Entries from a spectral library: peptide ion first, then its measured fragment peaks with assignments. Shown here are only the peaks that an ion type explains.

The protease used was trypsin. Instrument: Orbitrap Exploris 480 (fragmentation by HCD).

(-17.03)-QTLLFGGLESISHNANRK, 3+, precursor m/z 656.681
101.071|114 (Q immonium)
102.055|63 (E immonium)
110.071|46 (H immonium)
120.081|286 (F immonium)
129.102|241 (y(1)-H2O)
147.113|103 (y(1))
228.133|48 (internal GGL)
300.155|45 (internal GLE)
308.160|124 (b(3)-H2O)
326.170|136 (b(3))
411.261|144 (a(4))
439.256|193 (b(4))
513.777|65 (y(9) 2+)
578.290|52 (y(10) 2+)
602.345|48 (y(5))
663.352|143 (y(12) 2+)
682.857|50 (y(13)-H2O 2+)
691.860|999 (y(13) 2+)
756.886|61 (y(14)-NH3 2+)
765.394|844 (y(14) 2+)
821.935|108 (y(15) 2+)
826.427|178 (y(7))
1026.542|89 (y(9))
Conf.: near certain